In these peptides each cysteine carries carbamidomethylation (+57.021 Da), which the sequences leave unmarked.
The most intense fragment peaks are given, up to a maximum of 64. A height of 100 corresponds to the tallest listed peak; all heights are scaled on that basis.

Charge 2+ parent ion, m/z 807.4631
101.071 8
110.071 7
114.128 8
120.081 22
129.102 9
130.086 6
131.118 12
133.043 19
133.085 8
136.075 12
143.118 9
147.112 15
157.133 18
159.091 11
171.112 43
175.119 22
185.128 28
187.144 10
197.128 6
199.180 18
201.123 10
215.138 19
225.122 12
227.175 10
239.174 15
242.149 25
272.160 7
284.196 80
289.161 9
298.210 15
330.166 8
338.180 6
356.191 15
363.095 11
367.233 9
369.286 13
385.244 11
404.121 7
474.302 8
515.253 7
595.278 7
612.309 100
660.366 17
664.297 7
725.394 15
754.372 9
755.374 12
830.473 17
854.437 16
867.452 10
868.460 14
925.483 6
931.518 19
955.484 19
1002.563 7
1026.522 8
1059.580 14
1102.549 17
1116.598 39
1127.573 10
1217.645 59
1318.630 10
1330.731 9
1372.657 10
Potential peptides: {"VALITGGATGIGESIVR": "confident, 99%"}
Modified residues: none; Formula: C70H124N20O23; Precursor error: -2.0 ppm; Measured neutral mass: 1612.912 Da; Residues whose order the peaks leave open: V1-A2, G10-I11, G12-E13, S14-V16
Annotation: a2 = 143.118 | b2 = 171.112 | y1 = 175.119 | int(ITG) = 272.160 | b3 = 284.196 | int(ESI) = 330.166 | y4 = 474.302 | y6 = 660.366 | y8 = 830.473 | y9 = 931.518 | y10 = 1002.563 | y11 = 1059.580 | y12 = 1116.598 | y13 = 1217.645 | y14 = 1330.731
Likely also present: AILSEFTEIPPENR (2+, m/z 808.43): b2 = 185.128 | y2 = 289.161 | b3 = 298.210 | b4 = 385.244 | y4 = 515.253 | y5 = 612.309 | y6 = 725.394 | y7 = 854.437 | y8 = 955.484 | y9 = 1102.549 | y11 = 1318.630

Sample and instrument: Sample from Arabidopsis thaliana. Recorded for this sample: material: anthers; time: flower stage 12-15; genotype: wild type; extract: anti-FLAG immunoprecipitation. Proteins were cut into peptides with trypsin. Data were collected with HCD fragmentation on LTQ.